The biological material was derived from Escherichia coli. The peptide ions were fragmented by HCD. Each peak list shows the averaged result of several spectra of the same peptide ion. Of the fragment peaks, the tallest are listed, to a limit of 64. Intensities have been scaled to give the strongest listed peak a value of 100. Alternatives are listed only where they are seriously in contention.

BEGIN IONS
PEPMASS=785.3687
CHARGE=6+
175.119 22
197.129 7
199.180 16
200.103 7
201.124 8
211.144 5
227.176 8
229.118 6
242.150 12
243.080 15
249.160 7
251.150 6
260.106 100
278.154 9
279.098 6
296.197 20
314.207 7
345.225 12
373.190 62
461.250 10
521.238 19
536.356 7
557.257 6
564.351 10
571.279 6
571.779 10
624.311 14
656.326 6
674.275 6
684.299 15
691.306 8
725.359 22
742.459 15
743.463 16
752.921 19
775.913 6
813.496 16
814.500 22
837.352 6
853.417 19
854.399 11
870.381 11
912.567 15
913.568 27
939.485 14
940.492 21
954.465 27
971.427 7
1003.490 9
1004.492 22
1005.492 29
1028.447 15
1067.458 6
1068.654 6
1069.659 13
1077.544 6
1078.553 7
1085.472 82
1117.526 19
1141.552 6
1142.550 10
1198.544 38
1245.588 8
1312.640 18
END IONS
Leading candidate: DQN(+0.98)SPLYIGN(+0.98)GDRAETYTGGLKYDANN(+0.98)IYLAAQYTQTYNATR - very low; else DQN(+0.98)SPLYIGN(+0.98)GDRAETYTGGLKYDAN(+0.98)NIYLAAQYTQTYNATR - very low; else DQNSPLYIGN(+0.98)GDRAETYTGGLKYDAN(+0.98)N(+0.98)IYLAAQYTQTYNATR - very low
Positional isomers that this scan does not fully resolve.
Matched peaks, taking the likeliest candidate: y(8) at 954.47, y(1) at 175.12, y(6) at 725.36, y(7) at 853.42, y(9) at 1117.53, y(5) at 624.31, y(4) at 461.25, y(17)(2+) at 1003.49, y(10) at 1245.59